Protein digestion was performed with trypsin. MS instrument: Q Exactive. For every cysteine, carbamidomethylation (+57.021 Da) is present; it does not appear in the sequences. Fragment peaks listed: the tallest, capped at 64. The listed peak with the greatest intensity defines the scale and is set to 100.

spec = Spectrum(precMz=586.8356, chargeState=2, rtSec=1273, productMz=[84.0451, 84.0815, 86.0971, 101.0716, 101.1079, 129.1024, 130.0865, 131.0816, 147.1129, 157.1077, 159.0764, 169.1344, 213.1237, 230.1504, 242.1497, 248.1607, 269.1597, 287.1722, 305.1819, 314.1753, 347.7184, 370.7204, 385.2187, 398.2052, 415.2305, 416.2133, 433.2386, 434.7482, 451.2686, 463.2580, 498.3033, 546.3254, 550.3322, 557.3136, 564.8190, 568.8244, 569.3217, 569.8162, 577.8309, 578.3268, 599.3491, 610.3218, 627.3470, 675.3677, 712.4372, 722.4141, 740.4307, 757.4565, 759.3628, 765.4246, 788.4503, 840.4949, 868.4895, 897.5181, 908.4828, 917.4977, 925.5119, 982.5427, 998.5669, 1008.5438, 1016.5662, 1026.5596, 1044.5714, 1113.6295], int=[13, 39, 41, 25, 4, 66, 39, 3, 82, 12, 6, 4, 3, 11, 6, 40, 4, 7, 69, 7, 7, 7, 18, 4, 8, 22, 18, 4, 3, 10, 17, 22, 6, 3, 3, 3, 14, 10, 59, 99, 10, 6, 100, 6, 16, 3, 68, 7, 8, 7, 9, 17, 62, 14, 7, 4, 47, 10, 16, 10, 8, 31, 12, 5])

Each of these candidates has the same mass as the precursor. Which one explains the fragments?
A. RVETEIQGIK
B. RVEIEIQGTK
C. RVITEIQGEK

Which one? B, RVEIEIQGTK.

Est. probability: 99%
Ion assignments: imm(E-H2O) at 84.05; imm(K-NH3) at 84.08; imm(L/I) at 86.10; imm(Q) at 101.07; imm(K) at 101.11; y1-H2O at 129.10; y1-NH3 at 130.09; internal GT-CO at 131.08; y1 at 147.11; internal GT at 159.08; y2-H2O at 230.15; internal IQ at 242.15; y2 at 248.16; y3-H2O at 287.17; y3 at 305.18; b5²⁺ at 314.18; b6²⁺ at 370.72; b3 at 385.22; y4-H2O at 415.23; y4-NH3 at 416.21; y4 at 433.24; b7²⁺ at 434.75; b8²⁺ at 463.26; b4 at 498.30; y5 at 546.33; p-H2O²⁺ at 577.83; p-NH3²⁺ at 578.33; a5 at 599.35; b5-NH3 at 610.32; b5 at 627.35; y6 at 675.37; a6 at 712.44; b6-H2O at 722.41; b6 at 740.43; y7 at 788.45; a7 at 840.49; b7 at 868.49; a8 at 897.52; b8-NH3 at 908.48; y8 at 917.50; b8 at 925.51; a9 at 998.57; b9-H2O at 1008.54; y9 at 1016.57; b9 at 1026.56